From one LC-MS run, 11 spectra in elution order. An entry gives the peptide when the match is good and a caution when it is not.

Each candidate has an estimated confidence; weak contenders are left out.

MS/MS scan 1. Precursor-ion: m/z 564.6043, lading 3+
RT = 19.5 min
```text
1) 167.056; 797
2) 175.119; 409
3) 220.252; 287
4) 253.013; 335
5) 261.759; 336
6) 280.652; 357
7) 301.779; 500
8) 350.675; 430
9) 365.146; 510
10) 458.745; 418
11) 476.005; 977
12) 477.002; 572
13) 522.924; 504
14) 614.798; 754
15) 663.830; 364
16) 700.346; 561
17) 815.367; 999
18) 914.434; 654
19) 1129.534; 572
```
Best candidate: GSYGVVGSAVDTHTGER
Assignment confidence: 90%
Not ruled out: none
Observed mass: 1690.791 Da | Stretches of unproven order: G1-G4, G7-A9, T12-E16
Marked peaks: 175.119 = y1, 700.346 = y6, 350.675 = y6(2+), 815.367 = y7, 914.434 = y8, 1129.534 = y11, 614.798 = y12(2+), 365.146 = b4

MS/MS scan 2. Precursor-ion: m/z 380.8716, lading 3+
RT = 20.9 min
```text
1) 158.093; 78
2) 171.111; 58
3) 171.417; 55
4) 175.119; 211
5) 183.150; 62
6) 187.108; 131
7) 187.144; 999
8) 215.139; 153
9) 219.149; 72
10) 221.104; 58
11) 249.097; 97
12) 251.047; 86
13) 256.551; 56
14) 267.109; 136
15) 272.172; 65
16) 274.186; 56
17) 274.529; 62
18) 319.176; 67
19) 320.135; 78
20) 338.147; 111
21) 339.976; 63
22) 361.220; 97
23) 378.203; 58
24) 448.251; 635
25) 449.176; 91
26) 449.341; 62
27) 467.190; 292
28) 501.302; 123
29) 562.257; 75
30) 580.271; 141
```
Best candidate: EHAELLSSVR
Assignment confidence: 99%
Not ruled out: none
Observed mass: 1139.593 Da | Stretches of unproven order: E1-H2
Marked peaks: 175.119 = y1, 274.186 = y2, 361.220 = y3, 448.251 = y4, 267.109 = b2, 338.147 = b3, 467.190 = b4, 580.271 = b5, 158.093 = y1-NH3, 249.097 = b2-H2O, 320.135 = b3-H2O, 449.176 = b4-H2O, 562.257 = b5-H2O, 187.108 = int. SV

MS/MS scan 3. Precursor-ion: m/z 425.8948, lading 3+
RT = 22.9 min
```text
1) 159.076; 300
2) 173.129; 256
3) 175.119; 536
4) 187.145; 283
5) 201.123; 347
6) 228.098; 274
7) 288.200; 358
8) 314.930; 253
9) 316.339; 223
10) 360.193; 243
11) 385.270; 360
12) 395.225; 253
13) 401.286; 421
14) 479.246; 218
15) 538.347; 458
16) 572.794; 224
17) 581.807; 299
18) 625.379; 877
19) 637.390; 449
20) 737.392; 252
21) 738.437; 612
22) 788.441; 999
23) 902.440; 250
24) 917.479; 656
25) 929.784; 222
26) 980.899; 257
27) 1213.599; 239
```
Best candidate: ISGTEYSHILR
Assignment confidence: 99%
Not ruled out: none
Observed mass: 1274.663 Da | Stretches of unproven order: I1-S2, G3-T4
Marked peaks: 175.119 = y1, 288.200 = y2, 401.286 = y3, 538.347 = y4, 625.379 = y5, 788.441 = y6, 917.479 = y7, 201.123 = b2, 572.794 = y10-H2O(2+), 173.129 = a2, 159.076 = int. GT

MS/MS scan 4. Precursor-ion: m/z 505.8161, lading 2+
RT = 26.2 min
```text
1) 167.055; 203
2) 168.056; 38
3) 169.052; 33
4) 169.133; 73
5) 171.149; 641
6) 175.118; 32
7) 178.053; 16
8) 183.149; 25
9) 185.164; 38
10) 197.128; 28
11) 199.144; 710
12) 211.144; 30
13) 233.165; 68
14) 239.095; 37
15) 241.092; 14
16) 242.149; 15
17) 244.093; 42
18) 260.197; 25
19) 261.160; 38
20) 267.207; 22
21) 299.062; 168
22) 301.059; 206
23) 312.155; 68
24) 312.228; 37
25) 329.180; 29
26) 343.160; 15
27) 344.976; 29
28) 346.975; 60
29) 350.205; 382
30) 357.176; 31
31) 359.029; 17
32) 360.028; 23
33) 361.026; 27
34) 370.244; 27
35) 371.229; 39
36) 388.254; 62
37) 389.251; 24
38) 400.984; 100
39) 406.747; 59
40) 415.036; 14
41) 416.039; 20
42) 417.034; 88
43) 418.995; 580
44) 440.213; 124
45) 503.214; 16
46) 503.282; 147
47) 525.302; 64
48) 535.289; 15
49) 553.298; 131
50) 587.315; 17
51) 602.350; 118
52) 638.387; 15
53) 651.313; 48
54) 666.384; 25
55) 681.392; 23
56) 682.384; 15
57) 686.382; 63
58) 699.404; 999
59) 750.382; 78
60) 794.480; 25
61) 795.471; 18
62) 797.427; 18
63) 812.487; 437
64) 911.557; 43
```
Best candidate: VVLPVDQLK
Assignment confidence: 99%
Not ruled out: none
Observed mass: 1009.618 Da | Stretches of unproven order: L8-K9
Marked peaks: 260.197 = y2, 388.254 = y3, 503.282 = y4, 602.350 = y5, 699.404 = y6, 350.205 = y6(2+), 812.487 = y7, 406.747 = y7(2+), 911.557 = y8, 199.144 = b2, 312.228 = b3, 370.244 = y3-H2O, 371.229 = y3-NH3, 681.392 = y6-H2O, 794.480 = y7-H2O, 171.149 = a2, 169.133 = int. PV-CO, 183.149 = int. LP-CO, 197.128 = int. PV, 211.144 = int. LP, 242.149 = int. QL, 244.093 = int. DQ, 312.155 = int. PVD, 343.160 = int. VDQ, 357.176 = int. DQL, 440.213 = int. PVDQ, 553.298 = int. PVDQL

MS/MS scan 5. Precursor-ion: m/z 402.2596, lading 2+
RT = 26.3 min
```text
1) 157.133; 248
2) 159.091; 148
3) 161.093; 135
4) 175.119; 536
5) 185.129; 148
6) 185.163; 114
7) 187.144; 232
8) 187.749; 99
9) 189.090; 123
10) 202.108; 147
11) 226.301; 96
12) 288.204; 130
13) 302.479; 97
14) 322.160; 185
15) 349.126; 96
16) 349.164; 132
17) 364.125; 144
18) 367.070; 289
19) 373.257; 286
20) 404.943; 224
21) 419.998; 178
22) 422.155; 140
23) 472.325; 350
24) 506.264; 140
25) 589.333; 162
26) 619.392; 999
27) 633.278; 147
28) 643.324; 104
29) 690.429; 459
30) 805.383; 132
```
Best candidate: IAFVVVR
Assignment confidence: 99%
Not ruled out: none
Observed mass: 802.505 Da | Stretches of unproven order: none
Marked peaks: 175.119 = y1, 373.257 = y3, 472.325 = y4, 619.392 = y5, 690.429 = y6, 185.129 = b2, 157.133 = a2

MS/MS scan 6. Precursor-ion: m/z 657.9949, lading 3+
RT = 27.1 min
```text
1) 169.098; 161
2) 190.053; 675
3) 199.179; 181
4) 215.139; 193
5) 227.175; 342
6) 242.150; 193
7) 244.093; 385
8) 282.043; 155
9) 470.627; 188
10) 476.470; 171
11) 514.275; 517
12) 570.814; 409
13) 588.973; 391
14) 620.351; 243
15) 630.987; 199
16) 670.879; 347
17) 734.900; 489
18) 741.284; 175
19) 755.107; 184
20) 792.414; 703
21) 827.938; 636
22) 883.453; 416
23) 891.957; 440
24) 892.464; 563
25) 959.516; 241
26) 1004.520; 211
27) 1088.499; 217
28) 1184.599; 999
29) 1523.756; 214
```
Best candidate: [Acetyl]-M[Oxidation]QADQTVISLRPGGGGGNR
Assignment confidence: 90%
Not ruled out: none
Observed mass: 1970.963 Da | Stretches of unproven order: S9-R19
Marked peaks: 514.275 = y11(2+), 570.814 = y12(2+), 620.351 = y13(2+), 670.879 = y14(2+), 734.900 = y15(2+), 792.414 = y16(2+), 827.938 = y17(2+), 891.957 = y18(2+), 190.053 = b1, 883.453 = y18-NH3(2+), 244.093 = int. DQ, 892.464 = y18(2+) isotope

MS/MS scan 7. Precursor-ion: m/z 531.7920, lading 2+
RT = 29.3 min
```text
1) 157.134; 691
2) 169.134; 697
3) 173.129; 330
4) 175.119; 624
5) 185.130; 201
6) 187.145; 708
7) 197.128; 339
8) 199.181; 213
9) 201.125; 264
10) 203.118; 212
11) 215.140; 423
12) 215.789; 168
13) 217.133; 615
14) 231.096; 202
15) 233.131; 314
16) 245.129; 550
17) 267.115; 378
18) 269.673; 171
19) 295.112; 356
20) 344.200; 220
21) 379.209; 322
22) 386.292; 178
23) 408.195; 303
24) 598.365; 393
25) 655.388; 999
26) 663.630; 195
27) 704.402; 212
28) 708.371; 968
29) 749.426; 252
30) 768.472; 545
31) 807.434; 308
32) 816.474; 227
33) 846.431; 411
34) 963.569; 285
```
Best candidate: M[Oxidation]FLGPINVR
Assignment confidence: 99%
Not ruled out: none
Observed mass: 1061.569 Da | Stretches of unproven order: M1-F2, P5-V8
Marked peaks: 175.119 = y1, 598.365 = y5, 655.388 = y6, 768.472 = y7, 295.112 = b2, 408.195 = b3, 267.115 = a2

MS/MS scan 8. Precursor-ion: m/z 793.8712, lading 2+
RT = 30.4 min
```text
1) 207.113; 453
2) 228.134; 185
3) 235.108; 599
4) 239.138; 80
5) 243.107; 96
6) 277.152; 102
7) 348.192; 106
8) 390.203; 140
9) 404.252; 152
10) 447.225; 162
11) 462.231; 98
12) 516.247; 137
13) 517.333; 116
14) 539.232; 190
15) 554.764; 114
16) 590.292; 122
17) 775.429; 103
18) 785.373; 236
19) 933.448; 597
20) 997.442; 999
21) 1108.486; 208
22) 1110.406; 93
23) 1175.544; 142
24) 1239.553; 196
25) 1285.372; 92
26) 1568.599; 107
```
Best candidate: AYLNQPDFVNM[Oxidation]MK
Assignment confidence: 50%
Not ruled out: AYLNQPDFVNMM[Oxidation]K, probability 50%
Too few site-determining ions to place the modification firmly.
Observed mass: 1585.728 Da
Marked peaks for the leading candidate: 539.232 = y4, 785.373 = y6, 997.442 = y8, 1239.553 = y10, 235.108 = b2, 348.192 = b3, 462.231 = b4, 590.292 = b5, 933.448 = y8-CH4SO, 1108.486 = y9-NH3, 1175.544 = y10-CH4SO, 207.113 = a2, 228.134 = int. LN, 243.107 = int. NQ, 277.152 = int. YL

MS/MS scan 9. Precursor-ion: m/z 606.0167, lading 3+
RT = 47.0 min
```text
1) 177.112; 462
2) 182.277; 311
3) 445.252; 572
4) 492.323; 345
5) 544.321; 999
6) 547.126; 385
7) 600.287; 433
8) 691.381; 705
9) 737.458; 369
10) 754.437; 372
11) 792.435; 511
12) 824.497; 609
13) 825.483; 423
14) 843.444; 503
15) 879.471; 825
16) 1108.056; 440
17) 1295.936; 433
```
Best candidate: VGEKPLLSISTFVQAAR
Assignment confidence: 90%
Not ruled out: none
Observed mass: 1815.028 Da | Stretches of unproven order: V1-L7, T11-F12, Q14-R17
Marked peaks: 445.252 = y4, 544.321 = y5, 792.435 = y7, 879.471 = y8, 737.458 = b7, 824.497 = b8

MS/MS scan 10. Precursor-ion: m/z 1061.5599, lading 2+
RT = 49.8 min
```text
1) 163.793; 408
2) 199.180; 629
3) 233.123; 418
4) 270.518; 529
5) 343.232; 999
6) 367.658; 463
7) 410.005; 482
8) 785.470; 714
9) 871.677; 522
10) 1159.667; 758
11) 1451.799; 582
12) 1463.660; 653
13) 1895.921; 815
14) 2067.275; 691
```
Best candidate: LLSGDDAYQNFLLSLEPVK
Assignment confidence: 60%
Not ruled out: none
Observed mass: 2121.105 Da
Marked peaks: 343.232 = y3, 785.470 = y7, 1159.667 = y10, 1895.921 = y17, 199.180 = a2

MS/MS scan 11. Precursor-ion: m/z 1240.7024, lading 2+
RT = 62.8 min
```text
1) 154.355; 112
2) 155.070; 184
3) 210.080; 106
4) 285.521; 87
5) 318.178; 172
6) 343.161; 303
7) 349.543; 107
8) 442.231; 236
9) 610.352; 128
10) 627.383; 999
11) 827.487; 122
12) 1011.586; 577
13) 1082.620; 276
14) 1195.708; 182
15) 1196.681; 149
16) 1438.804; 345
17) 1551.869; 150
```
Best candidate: DLNVIGFGLIGWLAPSSIPVINGK
Assignment confidence: 90%
Not ruled out: none
Observed mass: 2479.390 Da | Stretches of unproven order: D1-N3, I5-L9, G11-W12, P15-S16, S17-I18, P19-I21, N22-K24
Marked peaks: 318.178 = y3, 627.383 = y6, 827.487 = y8, 1011.586 = y10, 1082.620 = y11, 1195.708 = y12, 1438.804 = y14, 1551.869 = y15, 343.161 = b3, 442.231 = b4, 610.352 = y6-NH3

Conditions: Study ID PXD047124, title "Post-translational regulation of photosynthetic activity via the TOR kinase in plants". Species of origin: Nicotiana benthamiana. Sample details: material: leaf; treatment: biotin labelling; extract: streptavidin enrichment of biotinylated proteins. Protein cleavage by trypsin. Instrument used: Q Exactive. Fragmentation used: HCD.